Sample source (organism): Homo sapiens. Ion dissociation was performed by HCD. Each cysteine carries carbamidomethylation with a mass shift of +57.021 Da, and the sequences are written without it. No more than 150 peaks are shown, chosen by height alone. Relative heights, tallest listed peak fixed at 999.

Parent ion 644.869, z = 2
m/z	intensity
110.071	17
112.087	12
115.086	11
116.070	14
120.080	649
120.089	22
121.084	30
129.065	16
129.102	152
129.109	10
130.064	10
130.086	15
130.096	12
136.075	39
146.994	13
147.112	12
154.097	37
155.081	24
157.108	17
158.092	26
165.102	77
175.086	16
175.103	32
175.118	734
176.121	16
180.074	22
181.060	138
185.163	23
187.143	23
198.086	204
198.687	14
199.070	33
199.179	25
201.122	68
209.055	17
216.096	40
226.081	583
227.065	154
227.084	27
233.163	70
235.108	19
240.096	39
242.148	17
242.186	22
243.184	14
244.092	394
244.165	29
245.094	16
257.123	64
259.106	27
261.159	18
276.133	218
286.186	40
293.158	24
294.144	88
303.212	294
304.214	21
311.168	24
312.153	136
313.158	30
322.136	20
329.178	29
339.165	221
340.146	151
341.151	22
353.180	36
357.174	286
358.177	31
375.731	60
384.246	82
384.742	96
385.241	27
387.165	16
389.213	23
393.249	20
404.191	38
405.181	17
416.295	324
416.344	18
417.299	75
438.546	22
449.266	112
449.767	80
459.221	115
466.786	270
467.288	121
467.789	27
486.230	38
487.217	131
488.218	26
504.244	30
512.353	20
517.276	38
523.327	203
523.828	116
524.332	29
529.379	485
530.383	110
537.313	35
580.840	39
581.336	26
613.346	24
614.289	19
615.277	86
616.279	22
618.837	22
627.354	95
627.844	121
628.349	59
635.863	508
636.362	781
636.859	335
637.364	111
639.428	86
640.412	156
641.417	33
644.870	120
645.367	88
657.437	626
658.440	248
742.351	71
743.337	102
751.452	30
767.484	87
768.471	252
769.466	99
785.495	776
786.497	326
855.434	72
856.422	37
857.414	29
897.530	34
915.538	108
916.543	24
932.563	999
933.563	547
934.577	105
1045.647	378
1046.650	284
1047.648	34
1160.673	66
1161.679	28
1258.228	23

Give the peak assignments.
175.118  y1
303.212  y2
416.295  y3
529.379  y4
657.437  y5
785.495  y6
393.249  y6^2+
932.563  y7
466.786  y7^2+
1045.647  y8
523.327  y8^2+
1160.673  y9
580.840  y9^2+
244.092  b2
357.174  b3
504.244  b4
157.108  y1-H2O
158.092  y1-NH3
286.186  y2-NH3
512.353  y4-NH3
640.412  y5-NH3
768.471  y6-NH3
384.742  y6-NH3^2+
915.538  y7-NH3
226.081  b2-H2O
227.065  b2-NH3
339.165  b3-H2O
340.146  b3-NH3
486.230  b4-H2O
487.217  b4-NH3
614.289  b5-H2O
615.277  b5-NH3
742.351  b6-H2O
743.337  b6-NH3
855.434  b7-H2O
856.422  b7-NH3
216.096  a2
329.178  a3
635.863  parent-H2O^2+
644.870  parent^2+
233.163  int IF-CO
242.148  int QL
242.186  int LK
257.123  int QQ
261.159  int IF
276.133  int FQ
389.213  int IFQ
404.191  int FQQ
517.276  int IFQQ
112.087  imm R-NH3
120.080  imm F
121.084  imm F M+1
176.121  y1 M+1
227.084  b2-H2O M+1
245.094  b2 M+1
304.214  y2 M+1
341.151  b3-NH3 M+1
358.177  b3 M+1
385.241  y6-NH3^2+ M+1
417.299  y3 M+1
467.288  y7^2+ M+1
467.789  y7^2+ M+2
488.218  b4-NH3 M+1
523.828  y8^2+ M+1
524.332  y8^2+ M+2
530.383  y4 M+1
581.336  y9^2+ M+1
616.279  b5-NH3 M+1
636.362  parent-H2O^2+ M+1
636.859  parent-H2O^2+ M+2
637.364  parent-H2O^2+ M+3
641.417  y5-NH3 M+1
645.367  parent^2+ M+1
658.440  y5 M+1
786.497  y6 M+1
916.543  y7-NH3 M+1
933.563  y7 M+1
1046.650  y8 M+1
1047.648  y8 M+2
1161.679  y9 M+1

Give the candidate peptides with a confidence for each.
  QDIFQQLLKR (99%)

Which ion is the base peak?
Identity of m/z 932.563: y7 - the last 7 residues (FQQLLKR), charge 1+.

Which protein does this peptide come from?
Methionine--tRNA ligase, cytoplasmic (MARS1, P56192), residues 367 to 376.

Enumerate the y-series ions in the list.
y1, y2, y3, y4, y5, y6, y7, y8 and y9.